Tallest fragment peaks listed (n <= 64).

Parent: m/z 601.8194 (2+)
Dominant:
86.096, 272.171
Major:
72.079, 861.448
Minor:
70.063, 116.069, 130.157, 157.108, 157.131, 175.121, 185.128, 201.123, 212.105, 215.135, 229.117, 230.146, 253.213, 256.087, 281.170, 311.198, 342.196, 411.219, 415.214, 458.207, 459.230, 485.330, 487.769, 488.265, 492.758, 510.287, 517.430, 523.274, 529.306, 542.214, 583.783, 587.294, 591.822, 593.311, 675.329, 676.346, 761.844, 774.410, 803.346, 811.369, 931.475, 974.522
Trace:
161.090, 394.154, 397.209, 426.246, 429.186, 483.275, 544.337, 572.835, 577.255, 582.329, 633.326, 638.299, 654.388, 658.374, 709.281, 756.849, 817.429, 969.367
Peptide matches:
  IDISVSDALNR (prob. 0.90)
Monoisotopic mass: 1201.6303 Da | Error: -5.0 ppm | Cleavages seen: 5 of 10 | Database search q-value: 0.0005 | Observed mass: 1201.624 Da
Fragment matches: 86.096 [immonium L/I], 861.448 [y8], 72.079 [immonium V], 593.311 [precursor-NH3++], 411.219 [b4-H2O], 175.121 [y1], 157.108 [y1-H2O], 201.123 [a2], 974.522 [y9], 774.410 [y7], 229.117 [b2], 487.769 [y9++], 675.329 [y6], 510.287 [b5-H2O], 342.196 [b3]

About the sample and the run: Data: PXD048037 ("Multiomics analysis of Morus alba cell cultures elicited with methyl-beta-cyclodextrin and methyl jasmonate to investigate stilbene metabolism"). The sample was prepared from Morus alba. Sample conditions: material: suspension culture cells; extract: total protein, phenol extraction, tryptic digest; time: 72 h. Enzyme: trypsin. Measured on 6550 iFunnel Q-TOF LC/MS (CID).